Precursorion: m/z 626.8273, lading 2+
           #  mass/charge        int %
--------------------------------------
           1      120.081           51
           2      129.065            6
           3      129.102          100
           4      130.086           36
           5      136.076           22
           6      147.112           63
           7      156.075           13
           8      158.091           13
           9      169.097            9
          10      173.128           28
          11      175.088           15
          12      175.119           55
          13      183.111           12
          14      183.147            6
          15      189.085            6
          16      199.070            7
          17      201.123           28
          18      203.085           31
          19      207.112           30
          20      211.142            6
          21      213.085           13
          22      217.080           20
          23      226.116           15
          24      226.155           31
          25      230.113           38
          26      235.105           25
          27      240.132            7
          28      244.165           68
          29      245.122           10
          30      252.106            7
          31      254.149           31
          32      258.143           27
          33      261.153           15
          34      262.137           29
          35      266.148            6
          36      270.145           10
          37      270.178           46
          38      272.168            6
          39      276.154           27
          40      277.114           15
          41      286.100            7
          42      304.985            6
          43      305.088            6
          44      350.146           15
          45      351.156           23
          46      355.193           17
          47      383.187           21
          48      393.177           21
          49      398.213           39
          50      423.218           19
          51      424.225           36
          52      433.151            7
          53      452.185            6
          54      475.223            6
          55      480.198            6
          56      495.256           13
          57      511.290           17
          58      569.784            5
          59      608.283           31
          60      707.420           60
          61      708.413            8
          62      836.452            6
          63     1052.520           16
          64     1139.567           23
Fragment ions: 147.112 y1+ | 261.153 y2+ | 398.213 y3+ | 511.290 y4+ | 707.420 y6+ | 836.452 y7+ | 1052.520 y9+ | 1139.567 y10+ | 201.123 b2+ | 129.102 y1-H2O+ | 130.086 y1-NH3+ | 183.111 b2-H2O+ | 270.145 b3-H2O+ | 173.128 a2+
Peptide call: ISSEEPVLHNK (confidence 99%)
Mods: none
Formula: C54H89N15O19
Cleavages seen: 8 of 10
Source protein: L-lactate dehydrogenase (Ldhal6b, Q8BVP2)
Precursor neutral mass: 1251.640 Da
Peptide ends: one end was not made by the enzyme

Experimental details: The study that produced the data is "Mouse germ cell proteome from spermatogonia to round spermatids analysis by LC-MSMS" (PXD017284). The sample analysed here came from Mus musculus. Digestion protease: trypsin. Spectra were recorded on Q Exactive HF using HCD fragmentation.